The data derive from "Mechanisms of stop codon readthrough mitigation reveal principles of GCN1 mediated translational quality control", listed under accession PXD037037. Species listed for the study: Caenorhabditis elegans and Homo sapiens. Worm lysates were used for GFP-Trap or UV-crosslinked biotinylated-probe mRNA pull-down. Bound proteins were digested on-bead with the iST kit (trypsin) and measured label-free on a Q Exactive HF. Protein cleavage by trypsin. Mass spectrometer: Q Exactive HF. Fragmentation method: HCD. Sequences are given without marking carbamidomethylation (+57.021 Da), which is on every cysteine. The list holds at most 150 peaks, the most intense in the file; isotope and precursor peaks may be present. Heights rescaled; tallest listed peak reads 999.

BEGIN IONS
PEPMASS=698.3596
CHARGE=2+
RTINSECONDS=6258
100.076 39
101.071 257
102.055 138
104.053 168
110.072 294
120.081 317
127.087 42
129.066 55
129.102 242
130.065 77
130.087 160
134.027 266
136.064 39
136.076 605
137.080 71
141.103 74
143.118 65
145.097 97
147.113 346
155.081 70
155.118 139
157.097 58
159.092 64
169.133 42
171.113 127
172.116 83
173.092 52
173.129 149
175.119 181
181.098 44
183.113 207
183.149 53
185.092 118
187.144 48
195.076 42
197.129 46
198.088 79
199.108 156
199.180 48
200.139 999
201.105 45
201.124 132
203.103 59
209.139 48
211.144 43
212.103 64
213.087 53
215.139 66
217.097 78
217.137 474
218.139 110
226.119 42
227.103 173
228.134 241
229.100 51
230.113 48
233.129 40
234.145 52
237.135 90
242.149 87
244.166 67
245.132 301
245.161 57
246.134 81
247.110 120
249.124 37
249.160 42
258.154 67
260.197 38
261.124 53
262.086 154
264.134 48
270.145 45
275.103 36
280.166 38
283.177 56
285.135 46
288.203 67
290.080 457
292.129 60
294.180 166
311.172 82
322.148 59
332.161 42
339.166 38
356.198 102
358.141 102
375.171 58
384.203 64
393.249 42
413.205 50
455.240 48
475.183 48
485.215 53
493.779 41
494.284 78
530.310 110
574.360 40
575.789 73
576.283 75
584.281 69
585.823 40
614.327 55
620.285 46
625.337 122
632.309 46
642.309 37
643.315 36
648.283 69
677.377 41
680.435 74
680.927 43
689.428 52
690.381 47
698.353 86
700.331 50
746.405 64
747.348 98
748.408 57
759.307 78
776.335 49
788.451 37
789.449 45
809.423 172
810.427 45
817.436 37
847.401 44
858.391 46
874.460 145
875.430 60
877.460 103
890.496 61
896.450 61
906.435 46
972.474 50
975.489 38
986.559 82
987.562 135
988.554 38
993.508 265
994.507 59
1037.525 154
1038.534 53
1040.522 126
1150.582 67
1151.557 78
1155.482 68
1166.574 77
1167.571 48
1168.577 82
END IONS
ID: NIQYEAFHVFK (prob. 0.99)
Mods: none | Calculated mass: 1394.6983 Da | Matched intensity: 34% | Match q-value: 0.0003 | Observed mass: 1394.705 Da
Fragment matches:
ion	m/z
imm. Q	101.071
imm. E	102.055
imm. H	110.072
imm. F	120.081
y1-18	129.102
y1-17	130.087
imm. Y	136.076
imm. Y M+1	137.080
y1	147.113
a2	200.139
b2	228.134
y2	294.180
b3-17	339.166
b3	356.198
internal FHV	384.203
y3	393.249
internal AFHV	455.240
internal EAFH	485.215
y4	530.310
y9-18^2	575.789
y9-17^2	576.283
y5	677.377
p^2	698.353
y6	748.408
y7	877.460
y8	1040.522
y9-18	1150.582
y9-17	1151.557
y9	1168.577